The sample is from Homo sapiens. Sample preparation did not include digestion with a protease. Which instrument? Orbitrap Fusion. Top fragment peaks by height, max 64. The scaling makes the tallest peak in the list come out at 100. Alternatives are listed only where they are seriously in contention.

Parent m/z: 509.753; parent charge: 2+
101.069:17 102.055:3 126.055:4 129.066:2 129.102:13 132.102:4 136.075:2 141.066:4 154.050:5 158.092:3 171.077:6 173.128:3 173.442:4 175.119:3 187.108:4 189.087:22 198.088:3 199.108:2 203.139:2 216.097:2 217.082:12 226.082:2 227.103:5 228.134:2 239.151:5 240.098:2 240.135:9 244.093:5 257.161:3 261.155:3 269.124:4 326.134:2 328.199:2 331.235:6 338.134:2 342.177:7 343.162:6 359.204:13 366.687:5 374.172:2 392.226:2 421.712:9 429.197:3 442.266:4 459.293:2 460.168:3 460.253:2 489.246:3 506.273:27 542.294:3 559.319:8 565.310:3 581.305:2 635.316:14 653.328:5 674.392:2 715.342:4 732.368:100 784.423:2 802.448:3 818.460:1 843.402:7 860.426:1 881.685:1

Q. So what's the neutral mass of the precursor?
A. Take the m/z, subtract 1.00728, multiply what remains by 2, and you get 1017.491 Da.

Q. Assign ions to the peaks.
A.
102.06 imm(E)
141.07 b2-H2O
158.09 y1-NH3
175.12 y1
198.09 int. SQ-H2O
199.11 int. PE-CO
216.10 int. SQ
227.10 int. PE
269.12 b3-H2O
342.18 y3-NH3
359.20 y3
366.69 y6 2+
374.17 int. PEF
421.71 y7-H2O 2+
489.25 y4-NH3
506.27 y4
635.32 y5
715.34 y6-NH3
732.37 y6
843.40 y7-NH3
860.43 y7

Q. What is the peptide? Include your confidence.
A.
- ASQPEFPSR	near certain, 99%

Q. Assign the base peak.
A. m/z 732.368 is due to y6, that is, the last 6 residues (PEFPSR), charge 1+.